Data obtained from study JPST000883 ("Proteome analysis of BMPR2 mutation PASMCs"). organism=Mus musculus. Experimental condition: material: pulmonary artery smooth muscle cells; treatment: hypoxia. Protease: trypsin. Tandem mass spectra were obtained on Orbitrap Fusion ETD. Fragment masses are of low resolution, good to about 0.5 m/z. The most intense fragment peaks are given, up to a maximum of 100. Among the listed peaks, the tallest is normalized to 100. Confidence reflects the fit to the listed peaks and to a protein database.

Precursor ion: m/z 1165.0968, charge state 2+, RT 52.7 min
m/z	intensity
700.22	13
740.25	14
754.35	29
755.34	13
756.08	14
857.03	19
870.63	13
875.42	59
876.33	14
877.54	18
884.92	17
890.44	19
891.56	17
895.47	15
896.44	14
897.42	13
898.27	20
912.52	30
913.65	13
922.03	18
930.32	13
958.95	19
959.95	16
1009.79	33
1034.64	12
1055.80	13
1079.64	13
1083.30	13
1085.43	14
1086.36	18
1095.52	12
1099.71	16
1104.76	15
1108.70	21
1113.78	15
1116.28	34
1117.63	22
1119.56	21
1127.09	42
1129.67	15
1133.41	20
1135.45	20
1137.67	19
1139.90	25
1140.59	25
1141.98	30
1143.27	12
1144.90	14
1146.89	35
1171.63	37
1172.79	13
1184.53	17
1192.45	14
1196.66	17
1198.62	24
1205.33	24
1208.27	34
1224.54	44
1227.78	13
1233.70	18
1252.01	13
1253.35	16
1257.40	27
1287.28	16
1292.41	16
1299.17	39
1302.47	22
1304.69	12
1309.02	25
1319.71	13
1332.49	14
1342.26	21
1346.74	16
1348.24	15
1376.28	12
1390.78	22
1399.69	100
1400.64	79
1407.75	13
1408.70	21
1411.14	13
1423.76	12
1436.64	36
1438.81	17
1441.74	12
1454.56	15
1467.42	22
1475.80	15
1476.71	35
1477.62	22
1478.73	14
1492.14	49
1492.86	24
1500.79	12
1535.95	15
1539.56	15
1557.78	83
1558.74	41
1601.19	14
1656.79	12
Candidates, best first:
- WTNLGTVGTPMPAQPSTVSSGLK: 0.90
Calculated mass: 2328.1784 Da; Mass error: +0.3 ppm; Explained intensity: 29%; Cleavages seen: 7 of 22; Source protein: Amyloid beta A4 precursor protein-binding family B member 1-interacting protein (Apbb1ip, Q8R5A3); Position in protein: 443-465; Protein's organism: Mus musculus; Stretches of unproven order: W1-T6, P12-Q14, P15-K23
Explained peaks: 754.35 [b7-H2O], 875.42 [y9], 876.33 [y9 isotope], 912.52 [b9-H2O], 913.65 [b9-H2O isotope], 930.32 [b9], 1140.59 [b11-H2O], 1171.63 [y12], 1172.79 [y12 isotope], 1302.47 [y13], 1399.69 [y14], 1400.64 [y14 isotope], 1436.64 [b14-H2O], 1454.56 [b14], 1500.79 [y15], 1557.78 [y16], 1558.74 [y16 isotope], 1656.79 [y17]